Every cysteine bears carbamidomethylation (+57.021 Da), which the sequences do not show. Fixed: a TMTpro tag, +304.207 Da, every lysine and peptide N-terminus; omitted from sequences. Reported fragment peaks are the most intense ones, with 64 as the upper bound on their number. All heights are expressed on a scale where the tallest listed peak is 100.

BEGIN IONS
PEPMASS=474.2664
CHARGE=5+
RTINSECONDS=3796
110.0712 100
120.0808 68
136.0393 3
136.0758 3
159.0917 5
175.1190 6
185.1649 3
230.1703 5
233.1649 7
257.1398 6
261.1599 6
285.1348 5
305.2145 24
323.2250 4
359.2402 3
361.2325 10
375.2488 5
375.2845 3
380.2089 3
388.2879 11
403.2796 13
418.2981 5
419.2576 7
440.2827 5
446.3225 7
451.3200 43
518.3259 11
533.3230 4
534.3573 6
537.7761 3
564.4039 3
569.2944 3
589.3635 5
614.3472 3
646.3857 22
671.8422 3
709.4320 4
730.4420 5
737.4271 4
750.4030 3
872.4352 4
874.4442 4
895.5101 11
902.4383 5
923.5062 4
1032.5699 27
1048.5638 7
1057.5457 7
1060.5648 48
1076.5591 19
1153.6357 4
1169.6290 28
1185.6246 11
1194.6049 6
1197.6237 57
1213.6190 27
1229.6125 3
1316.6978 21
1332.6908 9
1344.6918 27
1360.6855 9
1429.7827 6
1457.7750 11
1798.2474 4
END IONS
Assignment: FREWHHFLVVNM[Oxidation]K
Match confidence: firm
Modifications: oxidation on M12; Elemental formula: C99[13C]14H169N25[15N]4O24S; Calculated monoisotopic mass: 2366.2967 Da; Explained intensity: 65%; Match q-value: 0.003; Protein match: Phosphatidylethanolamine-binding protein 1 (Pebp1, P31044); Protein's organism: Rattus norvegicus; Measured neutral mass: 2366.296 Da; Stretches of unproven order: F1-E3, V9-M12
Fragment matches: 110.0712 [imm(H)]; 120.0808 [imm(F)]; 1197.6237 [b6]; 1060.5648 [b5]; 451.3200 [y1]; 1169.6290 [a6]; 1032.5699 [a5]; 1344.6918 [b7]; 305.2145 [tag ion]; 1316.6978 [a7]; 895.5101 [a4]; 1457.7750 [b8]; 233.1649 [int FL-CO]; 1429.7827 [a8]; 261.1599 [int FL]; 257.1398 [int HF-CO]; 534.3573 [y2-CH4SO]; 285.1348 [int HF]; 159.0917 [imm(W)]; 923.5062 [b4]; 709.4320 [a3]; 737.4271 [b3]

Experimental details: Taxon: Rattus norvegicus. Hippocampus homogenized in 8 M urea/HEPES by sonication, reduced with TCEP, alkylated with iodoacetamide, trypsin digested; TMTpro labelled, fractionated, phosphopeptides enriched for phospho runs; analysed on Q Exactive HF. The protease here was trypsin. Spectra from Q Exactive HF.